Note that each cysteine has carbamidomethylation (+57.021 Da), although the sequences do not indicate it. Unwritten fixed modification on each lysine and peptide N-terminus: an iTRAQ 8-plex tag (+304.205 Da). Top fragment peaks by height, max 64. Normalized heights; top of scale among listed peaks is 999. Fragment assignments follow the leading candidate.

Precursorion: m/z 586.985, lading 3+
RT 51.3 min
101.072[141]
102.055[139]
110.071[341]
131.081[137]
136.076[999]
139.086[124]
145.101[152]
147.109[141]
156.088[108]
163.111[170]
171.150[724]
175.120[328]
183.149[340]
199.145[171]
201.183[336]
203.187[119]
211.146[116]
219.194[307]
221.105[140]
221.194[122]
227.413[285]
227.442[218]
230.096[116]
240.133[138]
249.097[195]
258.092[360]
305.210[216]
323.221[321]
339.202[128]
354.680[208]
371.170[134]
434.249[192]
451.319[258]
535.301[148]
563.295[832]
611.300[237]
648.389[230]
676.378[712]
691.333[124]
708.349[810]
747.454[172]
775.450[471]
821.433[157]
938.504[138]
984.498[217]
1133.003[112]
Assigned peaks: y1 at 175.120, y4 at 611.300, y5 at 708.349, y5++ at 354.680, y6 at 821.433, y7 at 984.498, b1 at 434.249, b2 at 563.295, b3 at 676.378, b4 at 775.450, b5 at 938.504, y5-NH3 at 691.333, a2 at 535.301, a3 at 648.389, a4 at 747.454, internal LP-CO at 183.149, internal LP at 211.146, internal PC-CO at 230.096, internal PC at 258.092, immonium E at 102.055, immonium Y at 136.076, cleaved tag at 305.210
Candidate: EELVYLPCIYR
Probability correct: 99%
Alternative assignments: none close
Modifications: only the fixed ones | Formula: C74[13C]7H127N18[15N]O22S | Calculated mass: 1757.9329 Da | Measured neutral mass: 1757.933 Da | Order taken from the database: C8-Y10

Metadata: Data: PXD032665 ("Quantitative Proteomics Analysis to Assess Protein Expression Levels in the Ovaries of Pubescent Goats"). The sample under study is from Capra hircus. Conditions of this sample: strain: Anhui white goat; material: ovary; itraq mix: prepubertal and pubertal ovaries. Proteolysis was carried out with trypsin. Data acquired on Q Exactive HF.